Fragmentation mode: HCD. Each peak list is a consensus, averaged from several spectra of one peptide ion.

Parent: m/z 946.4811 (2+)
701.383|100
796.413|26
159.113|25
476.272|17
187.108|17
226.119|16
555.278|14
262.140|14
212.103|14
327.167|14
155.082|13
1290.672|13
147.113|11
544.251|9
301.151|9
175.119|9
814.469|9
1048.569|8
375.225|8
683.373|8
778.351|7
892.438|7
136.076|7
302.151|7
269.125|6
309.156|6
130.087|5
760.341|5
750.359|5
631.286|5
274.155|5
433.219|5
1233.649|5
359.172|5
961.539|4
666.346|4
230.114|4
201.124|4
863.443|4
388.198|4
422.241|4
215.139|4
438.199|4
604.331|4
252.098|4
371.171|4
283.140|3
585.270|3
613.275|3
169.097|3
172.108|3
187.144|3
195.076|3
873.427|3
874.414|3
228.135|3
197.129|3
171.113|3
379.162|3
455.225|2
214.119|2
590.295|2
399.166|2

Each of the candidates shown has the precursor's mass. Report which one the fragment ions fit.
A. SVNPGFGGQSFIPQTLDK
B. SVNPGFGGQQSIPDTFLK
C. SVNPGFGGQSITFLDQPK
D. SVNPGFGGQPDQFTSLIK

A
Matched ions (b and y): 15 for A, 8 for B, 9 for C and 8 for D.

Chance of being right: 99%
Peak assignments:
701.383	y6
796.413	y15^2
159.113	a2
476.272	y4
187.108	b2
226.119	PQ internal
555.278	PQTLD internal
262.140	y2
212.103	NP internal
327.167	PQT internal
155.082	PG internal
1290.672	y12
147.113	y1
544.251	PGFGGQ internal
301.151	b3
814.469	y7
1048.569	y9
375.225	y3
683.373	y6-H2O
302.151	PGF internal
269.125	NPG internal
309.156	PQT-H2O internal
130.087	y1-NH3
1233.649	y11
359.172	PGFG internal
961.539	y8
230.114	QT internal
215.139	TL internal
438.199	b5-NH3
604.331	y5
283.140	b3-H2O
585.270	b6-NH3
169.097	b2-H2O
187.144	TL-CO internal
197.129	TL-H2O internal
455.225	b5
214.119	VN internal